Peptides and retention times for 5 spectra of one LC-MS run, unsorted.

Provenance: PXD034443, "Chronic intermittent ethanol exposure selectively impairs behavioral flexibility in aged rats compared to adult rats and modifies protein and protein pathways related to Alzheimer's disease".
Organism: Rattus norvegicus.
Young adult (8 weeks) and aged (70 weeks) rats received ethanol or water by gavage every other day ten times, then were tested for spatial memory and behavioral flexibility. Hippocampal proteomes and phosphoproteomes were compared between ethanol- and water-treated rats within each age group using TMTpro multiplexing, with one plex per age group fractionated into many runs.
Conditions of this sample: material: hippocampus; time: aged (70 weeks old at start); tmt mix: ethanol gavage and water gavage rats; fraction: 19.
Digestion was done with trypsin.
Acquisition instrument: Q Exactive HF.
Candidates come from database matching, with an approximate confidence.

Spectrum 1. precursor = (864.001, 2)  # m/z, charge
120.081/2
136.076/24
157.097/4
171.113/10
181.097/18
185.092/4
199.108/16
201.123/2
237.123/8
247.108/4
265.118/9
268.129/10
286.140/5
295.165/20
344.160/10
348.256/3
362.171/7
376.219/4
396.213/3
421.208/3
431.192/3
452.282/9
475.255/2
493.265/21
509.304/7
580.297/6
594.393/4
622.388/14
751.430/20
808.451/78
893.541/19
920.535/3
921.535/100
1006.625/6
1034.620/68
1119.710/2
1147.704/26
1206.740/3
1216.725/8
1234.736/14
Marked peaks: y2 +YL at 295.165, y3 +T at 396.213, y4 +P at 493.265, y5 +S at 580.297, b1 +(tmtpro)-F at 452.282, b2 +G at 509.304, b3 +L at 622.388, b4 +E at 751.430, b5 +G at 808.451, b6 +L at 921.535, b7 +L at 1034.620, b8 +L at 1147.704, b9 +S at 1234.736, y4-H2O at 475.255, b9-H2O at 1216.725, a3 at 594.393, a6 at 893.541, a7 at 1006.625, a8 at 1119.710, a9 at 1206.740, int SP-CO at 157.097, int GL at 171.113, int PT-H2O at 181.097, int SP at 185.092, int PT at 199.108, int LS at 201.123, int TY-CO at 237.123, int TY-H2O at 247.108, int TY at 265.118, int SPT-H2O at 268.129, int SPT at 286.140, int PTY-H2O at 344.160, int PTY at 362.171, immonium F at 120.081, immonium Y at 136.076
Call: (tmtpro)-FGLEGLLLSPTYL
Confidence: 0.99
RT: 107.6 min

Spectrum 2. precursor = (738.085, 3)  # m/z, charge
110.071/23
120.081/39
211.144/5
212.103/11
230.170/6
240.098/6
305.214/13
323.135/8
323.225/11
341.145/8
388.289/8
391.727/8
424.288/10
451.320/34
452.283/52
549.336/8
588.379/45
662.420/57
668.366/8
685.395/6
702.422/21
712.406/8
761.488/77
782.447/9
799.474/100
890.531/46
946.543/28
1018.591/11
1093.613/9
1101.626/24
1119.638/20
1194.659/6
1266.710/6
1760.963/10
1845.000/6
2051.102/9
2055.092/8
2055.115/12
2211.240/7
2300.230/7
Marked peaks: y1 +K(tmtpro) at 451.320, y2 +H at 588.379, y3 +N at 702.422, y4 +P at 799.474, y5 +F at 946.543, y6 +F at 1093.613, y7 +T at 1194.659, y12 at 1760.963, b1 +(tmtpro)-F at 452.283, b2 +P at 549.336, b3 +L at 662.420, b4 +V at 761.488, b5 +E at 890.531, b6 +Q at 1018.591, b7 +T at 1119.638, b8 +F at 1266.710, y3-NH3 at 685.395, y4-NH3 at 782.447, y4-NH3^2 at 391.727, b7-H2O at 1101.626, a1 at 424.288, int PL at 211.144, int PN at 212.103, int PLVEQT at 668.366, immonium H at 110.071, immonium F at 120.081, tag ion at 305.214
Call: (tmtpro)-FPLVEQTFFPNHK(tmtpro)
Confidence: 0.99
RT: 83.0 min

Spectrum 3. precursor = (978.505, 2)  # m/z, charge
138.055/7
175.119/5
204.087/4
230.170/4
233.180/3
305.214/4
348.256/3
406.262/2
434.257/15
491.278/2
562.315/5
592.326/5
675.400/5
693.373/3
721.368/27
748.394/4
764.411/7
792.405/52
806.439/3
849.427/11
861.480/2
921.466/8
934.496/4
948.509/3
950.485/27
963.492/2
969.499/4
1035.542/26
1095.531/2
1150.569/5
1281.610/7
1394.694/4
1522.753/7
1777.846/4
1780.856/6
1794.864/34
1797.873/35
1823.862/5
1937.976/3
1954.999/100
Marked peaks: y1 +R at 175.119, y8 at 748.394, y9 +L at 861.480, y10 +S at 948.509, y11 +S at 1035.542, y12 +N(deam) at 1150.569, y13 +M at 1281.610, y14 +L at 1394.694, y15 +Q at 1522.753, b1 +(tmtpro)-E at 434.257, b2 +Q at 562.315, b3 +L at 675.400, b4 +M at 806.439, b5 +N(deam) at 921.466, b7 +SS at 1095.531, a1 at 406.262, precursor-H2O^2 at 969.499, tag ion at 305.214
Call: (tmtpro)-EQLMN(deam)SSLGSGTASLR
Confidence: 0.99
RT: 63.8 min

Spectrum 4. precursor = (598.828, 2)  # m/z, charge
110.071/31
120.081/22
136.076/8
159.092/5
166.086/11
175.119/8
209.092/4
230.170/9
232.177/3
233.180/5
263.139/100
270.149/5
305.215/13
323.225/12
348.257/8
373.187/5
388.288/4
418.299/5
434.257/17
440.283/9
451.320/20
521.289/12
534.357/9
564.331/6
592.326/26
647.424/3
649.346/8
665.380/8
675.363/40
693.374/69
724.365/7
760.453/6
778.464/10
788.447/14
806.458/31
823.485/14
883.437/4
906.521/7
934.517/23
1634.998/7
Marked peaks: y1 +F at 166.086, y2 +P at 263.139, b1 +(tmtpro)-E at 434.257, b2 +S at 521.289, b3 +A at 592.326, b4 +T at 693.374, b5 +L at 806.458, b6 +Q at 934.517, y3-H2O at 373.187, b4-H2O at 675.363, b5-H2O at 788.447, a3 at 564.331, a4 at 665.380, a5 at 778.464, a6 at 906.521, immonium F at 120.081, tag ion at 305.215
Call: (tmtpro)-ESATLQPF
Confidence: 0.99
RT: 74.6 min

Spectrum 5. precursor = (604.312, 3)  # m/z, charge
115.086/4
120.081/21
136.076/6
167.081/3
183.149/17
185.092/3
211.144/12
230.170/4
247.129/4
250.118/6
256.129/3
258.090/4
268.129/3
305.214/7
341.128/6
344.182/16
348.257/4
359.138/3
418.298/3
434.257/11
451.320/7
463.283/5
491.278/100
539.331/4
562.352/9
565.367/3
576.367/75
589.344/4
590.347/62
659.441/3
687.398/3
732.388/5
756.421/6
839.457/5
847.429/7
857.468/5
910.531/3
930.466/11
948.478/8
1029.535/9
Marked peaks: y2 +LD at 247.129, y3 +P at 344.182, b2 +(tmtpro)-GE at 491.278, b3 +V at 590.347, b4 +P at 687.398, b5 +C(cam) at 847.429, b6 +T at 948.478, b6-H2O at 930.466, b7-H2O at 1029.535, a2 at 463.283, a3 at 562.352, int PL-CO at 183.149, int PL at 211.144, int PC(cam) at 258.090, int PC(cam)T-H2O at 341.128, int PC(cam)T at 359.138, immonium F at 120.081, tag ion at 305.214
Call: (tmtpro)-GEVPC(cam)TVTTAFPLD
Confidence: 0.99
RT: 91.9 min